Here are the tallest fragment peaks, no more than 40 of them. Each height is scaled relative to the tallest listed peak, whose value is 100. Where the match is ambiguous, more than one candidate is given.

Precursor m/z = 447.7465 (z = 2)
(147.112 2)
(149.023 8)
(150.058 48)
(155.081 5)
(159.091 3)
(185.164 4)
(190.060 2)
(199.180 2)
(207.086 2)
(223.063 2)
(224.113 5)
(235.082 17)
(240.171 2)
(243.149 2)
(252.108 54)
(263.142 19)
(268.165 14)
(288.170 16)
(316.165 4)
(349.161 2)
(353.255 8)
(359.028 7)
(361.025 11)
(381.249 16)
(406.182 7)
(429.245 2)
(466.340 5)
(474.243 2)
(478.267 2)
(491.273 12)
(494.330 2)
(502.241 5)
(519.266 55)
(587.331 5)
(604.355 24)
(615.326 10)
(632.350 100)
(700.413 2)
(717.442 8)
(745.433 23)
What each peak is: y1 (150.058), y2 (263.142), b2 (252.108), b3 (349.161), b4 (406.182), b5 (519.266), b6 (632.350), b7 (745.433), b2-NH3 (235.082), b5-NH3 (502.241), b6-NH3 (615.326), a2 (224.113), a5 (491.273), a6 (604.355), a7 (717.442), internal PG (155.081), internal PGL (268.165), internal PGLL (381.249), internal PGLLL (494.330)
Peptide: NHPGLLLM (confidence 99%)
Modifications: none; Formula: C40H67N11O10S; Error: -1.0 ppm; Matched intensity: 82%; Bonds covered: 6 of 7; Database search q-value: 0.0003; Source protein: Pyruvate carboxylase, mitochondrial (PC, P11498); Position in protein: 559-566; Species: Homo sapiens; Measured neutral mass: 893.478 Da; Cleavage: one end was not made by the enzyme; Order not shown by the fragments: N1-H2

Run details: Source species: Homo sapiens. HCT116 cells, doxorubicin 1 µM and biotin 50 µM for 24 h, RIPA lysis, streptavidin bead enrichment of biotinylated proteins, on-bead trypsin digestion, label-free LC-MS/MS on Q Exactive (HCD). Sample details: strain: HCT116; material: cells; treatment: doxorubicin and biotin; dose: doxorubicin 1 µM; biotin 50 µM; time: 24 h; medium: McCoy's 5A with dialyzed FBS; extract: streptavidin enrichment of biotinylated proteins. The protease here was trypsin. Instrument used: Q Exactive. Fragment m/z values are singly charged equivalents where a charge could be assigned, and as recorded otherwise.